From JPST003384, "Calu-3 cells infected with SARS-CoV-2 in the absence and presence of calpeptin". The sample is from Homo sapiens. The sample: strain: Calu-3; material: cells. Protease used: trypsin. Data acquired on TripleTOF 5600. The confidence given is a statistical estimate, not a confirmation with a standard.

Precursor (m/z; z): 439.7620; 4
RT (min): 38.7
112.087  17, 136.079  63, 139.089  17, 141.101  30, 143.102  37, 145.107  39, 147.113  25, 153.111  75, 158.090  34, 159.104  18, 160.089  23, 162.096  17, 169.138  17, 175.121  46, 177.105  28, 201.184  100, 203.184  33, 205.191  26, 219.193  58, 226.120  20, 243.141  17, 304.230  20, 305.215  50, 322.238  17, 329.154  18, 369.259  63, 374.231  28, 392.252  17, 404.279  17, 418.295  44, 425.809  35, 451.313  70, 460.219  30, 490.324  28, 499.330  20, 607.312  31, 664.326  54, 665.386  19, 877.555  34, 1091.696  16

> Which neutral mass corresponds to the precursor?
Applying (m/z − 1.00728) × 4 yields 1755.019 Da.

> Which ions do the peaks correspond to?
112.09 -> imm. R-17 | 158.09 -> y1-17 | 175.12 -> y1 | 305.22 -> whole tag | 329.15 -> y3-17 | 369.26 -> b1^2 | 425.81 -> b2^2 | 460.22 -> y4 | 490.32 -> b3^2 | 664.33 -> y6

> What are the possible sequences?
(itraq8)-K(itraq8)LEIGFNGNR
How sure: confident

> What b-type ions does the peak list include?
b1, b2 and b3.

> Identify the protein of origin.
Transmembrane 9 superfamily member 3 (TM9SF3, Q9HD45), residues 160 to 169.

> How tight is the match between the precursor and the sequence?
The m/z should be 439.7636 in theory, so the error is -3.6 ppm.

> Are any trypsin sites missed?
Total missed: 1 (after K1).